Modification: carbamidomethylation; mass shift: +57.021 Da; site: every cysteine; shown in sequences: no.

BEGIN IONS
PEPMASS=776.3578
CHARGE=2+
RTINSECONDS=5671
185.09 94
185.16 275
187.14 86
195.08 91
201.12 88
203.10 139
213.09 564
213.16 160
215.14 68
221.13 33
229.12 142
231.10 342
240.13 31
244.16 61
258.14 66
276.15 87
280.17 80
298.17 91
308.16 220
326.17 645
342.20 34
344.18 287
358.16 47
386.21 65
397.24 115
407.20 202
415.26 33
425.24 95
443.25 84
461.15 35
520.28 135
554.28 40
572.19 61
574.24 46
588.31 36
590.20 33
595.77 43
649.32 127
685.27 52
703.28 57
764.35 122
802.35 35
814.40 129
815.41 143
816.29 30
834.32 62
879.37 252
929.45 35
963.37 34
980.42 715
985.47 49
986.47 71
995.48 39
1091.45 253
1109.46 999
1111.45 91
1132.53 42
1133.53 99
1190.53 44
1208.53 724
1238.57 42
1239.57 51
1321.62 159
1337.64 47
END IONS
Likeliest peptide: ETIVETDDELMEK
Match confidence: very strong, 99%
Modified residues: none | Chemical formula: C64H106N14O28S | Intensity explained: 77% | Observed mass: 1550.701 Da
Annotated peaks: 276.15 [y2], 407.20 [y3], 520.28 [y4], 649.32 [y5], 764.35 [y6], 879.37 [y7], 980.42 [y8], 1109.46 [y9], 1208.53 [y10], 1321.62 [y11], 231.10 [b2], 344.18 [b3], 443.25 [b4], 258.14 [y2-H2O], 1091.45 [y9-H2O], 1190.53 [y10-H2O], 595.77 [y10-H2O^2+], 213.09 [b2-H2O], 326.17 [b3-H2O], 425.24 [b4-H2O], 554.28 [b5-H2O], 203.10 [a2], 415.26 [a4], 185.16 [internal IV-CO], 187.14 [internal TI-CO], 201.12 [internal VE-CO], 213.16 [internal IV], 215.14 [internal TI], 229.12 [internal VE], 342.20 [internal IVE], 358.16 [internal DEL], 461.15 [internal ETDD]

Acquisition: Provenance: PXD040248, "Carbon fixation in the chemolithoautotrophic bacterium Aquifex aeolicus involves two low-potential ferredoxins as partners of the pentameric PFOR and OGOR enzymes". Sample from Aquifex aeolicus. Sample conditions: strain: VF5; material: cells; medium: SME mineral medium with thiosulfate under H2/CO2; time: late exponential phase; extract: total protein extract (5% SDS), S-Trap digestion. Cleaved with trypsin. MS/MS on Q Exactive, fragmentation by HCD.